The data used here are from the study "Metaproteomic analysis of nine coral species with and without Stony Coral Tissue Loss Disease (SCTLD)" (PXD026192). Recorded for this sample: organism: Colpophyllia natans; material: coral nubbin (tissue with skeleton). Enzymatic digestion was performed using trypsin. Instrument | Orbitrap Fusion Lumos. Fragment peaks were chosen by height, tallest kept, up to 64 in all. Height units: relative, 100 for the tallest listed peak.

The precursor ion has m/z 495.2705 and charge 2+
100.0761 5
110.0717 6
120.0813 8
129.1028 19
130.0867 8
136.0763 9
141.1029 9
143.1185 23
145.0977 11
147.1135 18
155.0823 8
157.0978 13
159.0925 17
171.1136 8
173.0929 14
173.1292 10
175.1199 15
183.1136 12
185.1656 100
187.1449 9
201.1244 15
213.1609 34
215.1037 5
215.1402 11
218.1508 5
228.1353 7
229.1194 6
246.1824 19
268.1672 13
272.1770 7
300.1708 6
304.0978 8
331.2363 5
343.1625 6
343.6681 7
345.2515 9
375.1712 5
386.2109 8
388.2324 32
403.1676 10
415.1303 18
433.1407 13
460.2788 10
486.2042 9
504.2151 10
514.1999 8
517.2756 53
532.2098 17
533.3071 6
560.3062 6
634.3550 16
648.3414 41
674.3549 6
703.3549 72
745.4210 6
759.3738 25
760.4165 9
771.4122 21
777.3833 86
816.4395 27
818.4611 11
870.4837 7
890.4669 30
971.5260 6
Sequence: VLEGMDVVK [0.99]
Modifications: none
Error: +0.1 ppm
Share of listed intensity explained: 41%
Neutral mass: 988.526 Da
Order not fixed by the main ion series: G4-M5
Marked peaks:
- 185.1656: a2
- 777.3833: y7
- 648.3414: y6
- 213.1609: b2
- 890.4669: y8
- 759.3738: y7-H2O
- 129.1028: y1-H2O
- 246.1824: y2
- 147.1135: y1
- 433.1407: internal-EGMD
- 460.2788: y4
- 403.1676: internal-GMDV
- 345.2515: y3
- 130.0867: y1-NH3
- 304.0978: internal-GMD